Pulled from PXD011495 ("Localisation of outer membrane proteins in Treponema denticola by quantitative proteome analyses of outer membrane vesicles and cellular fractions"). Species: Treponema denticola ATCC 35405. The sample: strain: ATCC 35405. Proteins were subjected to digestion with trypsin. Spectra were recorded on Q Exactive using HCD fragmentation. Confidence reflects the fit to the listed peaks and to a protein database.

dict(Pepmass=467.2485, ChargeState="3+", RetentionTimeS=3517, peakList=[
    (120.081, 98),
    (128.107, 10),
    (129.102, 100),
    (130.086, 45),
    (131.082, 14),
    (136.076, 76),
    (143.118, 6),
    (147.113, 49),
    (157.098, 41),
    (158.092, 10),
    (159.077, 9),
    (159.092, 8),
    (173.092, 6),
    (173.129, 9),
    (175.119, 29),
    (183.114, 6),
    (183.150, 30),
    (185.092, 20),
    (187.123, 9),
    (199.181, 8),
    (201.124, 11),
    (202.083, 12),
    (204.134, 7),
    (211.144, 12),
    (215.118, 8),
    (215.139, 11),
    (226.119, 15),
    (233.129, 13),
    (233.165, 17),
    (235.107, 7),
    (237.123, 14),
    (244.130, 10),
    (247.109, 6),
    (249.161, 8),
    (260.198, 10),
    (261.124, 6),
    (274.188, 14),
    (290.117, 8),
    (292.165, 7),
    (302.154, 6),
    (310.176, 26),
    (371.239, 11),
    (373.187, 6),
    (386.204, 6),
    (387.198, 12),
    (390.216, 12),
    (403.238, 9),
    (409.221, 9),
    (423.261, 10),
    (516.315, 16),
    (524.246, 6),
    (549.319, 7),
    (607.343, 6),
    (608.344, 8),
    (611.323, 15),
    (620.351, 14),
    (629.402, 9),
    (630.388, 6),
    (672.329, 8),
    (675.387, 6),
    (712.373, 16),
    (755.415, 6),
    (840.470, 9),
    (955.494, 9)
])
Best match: SPLFDKTGMLYK
Conf.: 99%
Next best: none
Precursor mass error: +1.4 ppm
Bonds covered: 8 of 11
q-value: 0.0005
Measured neutral mass: 1398.724 Da
Order not shown by the fragments: S1-P2, L3-F4, G8-M9
Fragment annotation:
- immonium F, 120.08
- y1-H2O+, 129.10
- y1-NH3+, 130.09
- internal TG-CO, 131.08
- immonium Y, 136.08
- y1+, 147.11
- a2+, 157.10
- internal TG, 159.08
- internal PL-CO, 183.15
- b2+, 185.09
- internal PL, 211.14
- internal DK, 244.13
- internal TGM, 290.12
- y2-H2O+, 292.17
- internal GML, 302.15
- y2+, 310.18
- b7-H2O++, 386.20
- y3+, 423.26
- y5+, 611.32
- y6+, 712.37
- y7+, 840.47
- y8+, 955.49